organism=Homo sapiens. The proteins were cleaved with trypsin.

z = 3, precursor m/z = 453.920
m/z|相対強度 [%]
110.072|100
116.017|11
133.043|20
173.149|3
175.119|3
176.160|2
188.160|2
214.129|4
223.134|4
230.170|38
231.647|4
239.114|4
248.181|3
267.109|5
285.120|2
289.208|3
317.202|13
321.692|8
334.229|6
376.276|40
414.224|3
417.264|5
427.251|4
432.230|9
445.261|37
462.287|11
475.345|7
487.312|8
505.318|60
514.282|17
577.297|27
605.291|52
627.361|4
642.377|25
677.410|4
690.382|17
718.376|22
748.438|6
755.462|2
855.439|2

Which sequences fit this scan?
[+229.1629]-SQC[+57.0215]LHEK[+229.1629]
Chance of being right: 0.99

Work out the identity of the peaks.
m/z 376.28: y1
m/z 505.32: y2
m/z 642.38: y3
m/z 321.69: y3++
m/z 755.46: y4
m/z 317.20: b1
m/z 445.26: b2
m/z 605.29: b3
m/z 718.38: b4
m/z 855.44: b5
m/z 487.31: y2-H2O
m/z 427.25: b2-H2O
m/z 289.21: a1
m/z 417.26: a2
m/z 577.30: a3
m/z 690.38: a4
m/z 239.11: int HE-CO
m/z 267.11: int HE
m/z 110.07: imm H
m/z 133.04: imm C(cam)
m/z 230.17: whole tag

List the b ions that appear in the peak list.
b1, b2, b3, b4 and b5.